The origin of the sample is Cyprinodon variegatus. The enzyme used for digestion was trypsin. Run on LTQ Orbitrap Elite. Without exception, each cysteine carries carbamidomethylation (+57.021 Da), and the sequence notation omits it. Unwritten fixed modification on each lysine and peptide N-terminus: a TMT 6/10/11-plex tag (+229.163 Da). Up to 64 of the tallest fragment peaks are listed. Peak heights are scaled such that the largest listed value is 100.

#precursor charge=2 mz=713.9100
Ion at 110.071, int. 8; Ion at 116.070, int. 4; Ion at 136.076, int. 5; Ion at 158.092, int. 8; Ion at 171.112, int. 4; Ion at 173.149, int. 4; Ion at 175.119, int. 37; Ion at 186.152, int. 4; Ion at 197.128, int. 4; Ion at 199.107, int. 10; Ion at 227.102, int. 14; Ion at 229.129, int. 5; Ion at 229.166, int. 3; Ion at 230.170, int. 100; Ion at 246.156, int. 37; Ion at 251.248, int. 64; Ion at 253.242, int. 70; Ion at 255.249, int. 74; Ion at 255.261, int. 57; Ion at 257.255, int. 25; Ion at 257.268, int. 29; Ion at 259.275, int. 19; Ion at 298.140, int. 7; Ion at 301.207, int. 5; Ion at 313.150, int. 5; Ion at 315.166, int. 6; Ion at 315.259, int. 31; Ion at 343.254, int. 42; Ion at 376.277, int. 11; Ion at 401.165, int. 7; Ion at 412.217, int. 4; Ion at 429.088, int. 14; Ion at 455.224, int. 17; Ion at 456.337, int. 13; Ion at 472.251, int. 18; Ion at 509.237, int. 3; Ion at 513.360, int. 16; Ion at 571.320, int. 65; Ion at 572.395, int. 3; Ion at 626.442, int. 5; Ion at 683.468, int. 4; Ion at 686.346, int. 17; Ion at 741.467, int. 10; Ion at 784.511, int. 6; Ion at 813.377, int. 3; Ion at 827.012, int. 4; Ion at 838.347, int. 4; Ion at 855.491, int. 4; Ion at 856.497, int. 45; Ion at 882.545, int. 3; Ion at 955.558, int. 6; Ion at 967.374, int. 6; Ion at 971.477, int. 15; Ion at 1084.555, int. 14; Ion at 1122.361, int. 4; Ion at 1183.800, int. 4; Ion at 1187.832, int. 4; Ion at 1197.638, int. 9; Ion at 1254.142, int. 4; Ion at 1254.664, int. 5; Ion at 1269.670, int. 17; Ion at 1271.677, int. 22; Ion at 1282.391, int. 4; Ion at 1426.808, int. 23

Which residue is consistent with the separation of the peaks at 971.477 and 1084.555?
Difference 113.078, in line with leucine or isoleucine (L/I) (residue mass 113.084).

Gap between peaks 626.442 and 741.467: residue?
The residue matching the gap of 115.025 is aspartate (D), residue mass 115.027.

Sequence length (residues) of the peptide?
Residue count: 11.

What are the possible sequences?
LIGIDDVPEAR 0.99

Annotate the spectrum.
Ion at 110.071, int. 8 unassigned; Ion at 116.070, int. 4 unassigned; Ion at 136.076, int. 5 unassigned; Ion at 158.092, int. 8 y1-NH3; Ion at 171.112, int. 4 unassigned; Ion at 173.149, int. 4 unassigned; Ion at 175.119, int. 37 y1; Ion at 186.152, int. 4 unassigned; Ion at 197.128, int. 4 unassigned; Ion at 199.107, int. 10 unassigned; Ion at 227.102, int. 14 unassigned; Ion at 229.129, int. 5 y2-NH3; Ion at 229.166, int. 3 unassigned; Ion at 230.170, int. 100 tag ion; Ion at 246.156, int. 37 y2; Ion at 251.248, int. 64 unassigned; Ion at 253.242, int. 70 unassigned; Ion at 255.249, int. 74 unassigned; Ion at 255.261, int. 57 unassigned; Ion at 257.255, int. 25 unassigned; Ion at 257.268, int. 29 unassigned; Ion at 259.275, int. 19 unassigned; Ion at 298.140, int. 7 internal PEA; Ion at 301.207, int. 5 unassigned; Ion at 313.150, int. 5 unassigned; Ion at 315.166, int. 6 unassigned; Ion at 315.259, int. 31 a1; Ion at 343.254, int. 42 b1; Ion at 376.277, int. 11 unassigned; Ion at 401.165, int. 7 internal GIDD; Ion at 412.217, int. 4 unassigned; Ion at 429.088, int. 14 unassigned; Ion at 455.224, int. 17 y4-NH3; Ion at 456.337, int. 13 b2; Ion at 472.251, int. 18 y4; Ion at 509.237, int. 3 unassigned; Ion at 513.360, int. 16 b3; Ion at 571.320, int. 65 y5; Ion at 572.395, int. 3 unassigned; Ion at 626.442, int. 5 b4; Ion at 683.468, int. 4 unassigned; Ion at 686.346, int. 17 y6; Ion at 741.467, int. 10 b5; Ion at 784.511, int. 6 unassigned; Ion at 813.377, int. 3 unassigned; Ion at 827.012, int. 4 unassigned; Ion at 838.347, int. 4 unassigned; Ion at 855.491, int. 4 unassigned; Ion at 856.497, int. 45 b6; Ion at 882.545, int. 3 unassigned; Ion at 955.558, int. 6 b7; Ion at 967.374, int. 6 unassigned; Ion at 971.477, int. 15 y9; Ion at 1084.555, int. 14 y10; Ion at 1122.361, int. 4 unassigned; Ion at 1183.800, int. 4 unassigned; Ion at 1187.832, int. 4 unassigned; Ion at 1197.638, int. 9 unassigned; Ion at 1254.142, int. 4 unassigned; Ion at 1254.664, int. 5 unassigned; Ion at 1269.670, int. 17 unassigned; Ion at 1271.677, int. 22 unassigned; Ion at 1282.391, int. 4 unassigned; Ion at 1426.808, int. 23 precursor

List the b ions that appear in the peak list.
b1, b2, b3, b4, b5, b6 and b7.